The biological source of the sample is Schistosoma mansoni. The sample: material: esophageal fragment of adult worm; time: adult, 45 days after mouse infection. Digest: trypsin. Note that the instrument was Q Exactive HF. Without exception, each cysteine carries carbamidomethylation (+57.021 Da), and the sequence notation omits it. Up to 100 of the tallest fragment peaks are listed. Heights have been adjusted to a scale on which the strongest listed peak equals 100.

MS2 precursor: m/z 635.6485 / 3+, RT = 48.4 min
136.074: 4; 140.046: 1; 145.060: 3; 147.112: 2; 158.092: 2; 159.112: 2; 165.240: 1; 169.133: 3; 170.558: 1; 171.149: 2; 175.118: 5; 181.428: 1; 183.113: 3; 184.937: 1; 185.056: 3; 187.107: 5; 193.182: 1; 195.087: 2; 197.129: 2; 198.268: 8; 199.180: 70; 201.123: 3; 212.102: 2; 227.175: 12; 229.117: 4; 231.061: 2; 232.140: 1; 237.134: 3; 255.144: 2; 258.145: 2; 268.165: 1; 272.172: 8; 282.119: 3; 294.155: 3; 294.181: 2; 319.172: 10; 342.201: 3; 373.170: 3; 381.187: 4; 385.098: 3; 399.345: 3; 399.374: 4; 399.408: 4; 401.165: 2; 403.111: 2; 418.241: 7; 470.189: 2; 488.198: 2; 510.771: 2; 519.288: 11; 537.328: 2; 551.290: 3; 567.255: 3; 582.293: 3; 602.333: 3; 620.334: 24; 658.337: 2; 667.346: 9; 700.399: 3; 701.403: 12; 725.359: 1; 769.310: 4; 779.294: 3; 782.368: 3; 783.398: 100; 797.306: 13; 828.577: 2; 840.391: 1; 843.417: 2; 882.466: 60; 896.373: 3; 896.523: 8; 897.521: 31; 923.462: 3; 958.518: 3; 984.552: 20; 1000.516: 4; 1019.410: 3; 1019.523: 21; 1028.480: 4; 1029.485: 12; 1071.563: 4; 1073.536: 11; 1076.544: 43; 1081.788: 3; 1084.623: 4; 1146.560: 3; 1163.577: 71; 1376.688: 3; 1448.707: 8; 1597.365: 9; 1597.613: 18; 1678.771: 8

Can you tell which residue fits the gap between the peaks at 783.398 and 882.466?
Spacing 99.068 -> valine (V), residue mass 99.068.

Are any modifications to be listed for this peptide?
Yes. Reportable: deamidation on N5.

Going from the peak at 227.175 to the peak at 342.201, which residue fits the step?
That is a gap of 115.026, so it matches aspartate (D) (residue mass 115.027).

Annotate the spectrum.
136.07 imm(Y), 145.06 internal SG, 158.09 y1-NH3+, 159.11 internal VS-CO, 175.12 y1+, 183.11 internal IS-H2O, 187.11 internal VS, 195.09 internal GH, 199.18 a2+, 201.12 internal IS, 227.18 b2+, 229.12 internal ID, 231.06 internal DD, 232.14 y2+, 237.13 internal HV, 258.15 internal GIS, 282.12 internal SGH, 294.16 internal GHV, 319.17 y3+, 342.20 b3+, 373.17 internal N(deam)GIS, 381.19 internal SGHV, 401.17 internal DN(deam)GI, 403.11 internal DDN(deam)G, 418.24 y4+, 519.29 y5+, 582.29 y11++, 620.33 y6+, 658.34 y13-H2O++, 667.35 y13++, 782.37 y15++, 783.40 y7+, 882.47 y8+, 1019.52 y9+, 1076.54 y10+, 1146.56 y11-NH3+, 1163.58 y11+, 1448.71 y14+, 1678.77 y16+

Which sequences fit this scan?
LIDDN(deam)GISGHVYTTVSGR
How sure: 99%